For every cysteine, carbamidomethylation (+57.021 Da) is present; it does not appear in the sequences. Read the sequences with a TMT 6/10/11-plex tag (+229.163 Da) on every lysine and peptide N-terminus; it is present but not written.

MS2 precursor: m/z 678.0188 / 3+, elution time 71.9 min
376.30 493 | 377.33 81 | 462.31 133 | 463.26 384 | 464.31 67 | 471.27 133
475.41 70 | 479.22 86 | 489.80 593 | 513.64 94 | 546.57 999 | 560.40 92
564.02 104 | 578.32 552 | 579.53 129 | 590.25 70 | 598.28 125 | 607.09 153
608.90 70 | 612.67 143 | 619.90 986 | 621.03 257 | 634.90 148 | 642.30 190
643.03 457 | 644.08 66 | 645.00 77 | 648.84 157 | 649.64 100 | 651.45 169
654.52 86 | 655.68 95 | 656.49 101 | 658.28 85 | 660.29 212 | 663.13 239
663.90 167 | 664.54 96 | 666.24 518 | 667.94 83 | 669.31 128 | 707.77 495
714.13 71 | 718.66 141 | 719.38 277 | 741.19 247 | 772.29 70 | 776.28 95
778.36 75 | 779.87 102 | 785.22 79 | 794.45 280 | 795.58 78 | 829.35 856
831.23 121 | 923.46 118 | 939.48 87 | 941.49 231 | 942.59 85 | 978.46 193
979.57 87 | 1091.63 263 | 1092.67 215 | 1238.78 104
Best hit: VCEVNFIFSEDSK
Probability correct: 99%
Alternatives: n/a
Modifications: only the fixed ones
Molecular formula: C85[13C]8H144N18[15N]2O28S
Error: -2.1 ppm
Matched intensity: 57%
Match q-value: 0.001
Protein: Leucine-rich repeat and WD repeat-containing protein 1 (LRWD1, Q8BUI3)
Protein's organism: Mus musculus
Peak identities:
376.30: y1
463.26: y2
578.32: y3
794.45: y5
941.49: y6
658.28: y9^2+
707.77: y10^2+
772.29: y11^2+
978.46: b6
489.80: b6^2+
1091.63: b7
546.57: b7^2+
1238.78: b8
619.90: b8^2+
829.35: b12^2+
923.46: y6-H2O
654.52: b9-H2O^2+
590.25: a3
471.27: y6^2+ or b2-H2O
377.33: y1 13C
464.31: y2 13C
795.58: y5 13C
942.59: y6 13C
979.57: b6 13C
1092.67: b7 13C

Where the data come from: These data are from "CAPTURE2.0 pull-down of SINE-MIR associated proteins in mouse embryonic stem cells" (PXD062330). The sample was obtained from Mus musculus. The sample: strain: embryonic stem cells; material: cells; extract: CAPTURE2.0 biotin pull-down (biotinylated dCas9 with MIR-targeting sgRNAs). Digestion enzyme: trypsin. Instrument used: Orbitrap Eclipse. Fragmentation used: CID. Fragment m/z values are accurate only to about 0.5.